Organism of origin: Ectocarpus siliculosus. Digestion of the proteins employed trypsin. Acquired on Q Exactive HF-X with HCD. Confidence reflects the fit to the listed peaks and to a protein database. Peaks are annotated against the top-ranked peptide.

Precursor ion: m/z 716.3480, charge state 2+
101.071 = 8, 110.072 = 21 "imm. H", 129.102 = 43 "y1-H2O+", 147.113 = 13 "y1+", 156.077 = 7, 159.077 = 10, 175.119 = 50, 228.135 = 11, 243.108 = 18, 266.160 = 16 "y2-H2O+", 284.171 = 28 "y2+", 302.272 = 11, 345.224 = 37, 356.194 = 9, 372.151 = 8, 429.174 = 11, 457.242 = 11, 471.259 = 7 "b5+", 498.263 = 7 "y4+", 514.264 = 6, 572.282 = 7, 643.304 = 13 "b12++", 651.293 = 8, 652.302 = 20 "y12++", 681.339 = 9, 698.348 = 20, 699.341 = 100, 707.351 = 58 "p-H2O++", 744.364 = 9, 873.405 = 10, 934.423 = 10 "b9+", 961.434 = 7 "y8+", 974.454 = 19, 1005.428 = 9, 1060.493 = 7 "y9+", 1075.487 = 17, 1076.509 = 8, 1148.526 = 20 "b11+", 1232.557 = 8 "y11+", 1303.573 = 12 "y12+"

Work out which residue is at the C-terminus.
Lysine, K.

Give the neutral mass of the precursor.
That works out to 1430.681 Da: (m/z − 1.00728) × 2.

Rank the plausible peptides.
KAGDVNYADVDHK
Conf.: confident
Close rivals: none in contention
Another precursor seems to contribute: INQTTETANGPER (2+), giving 175.119 is y1+ | 228.135 is b2+ | 356.194 is b3+ | 457.242 is b4+ | 572.282 is y5+ | 744.364 is y7+ | 873.405 is y8+ | 974.454 is y9+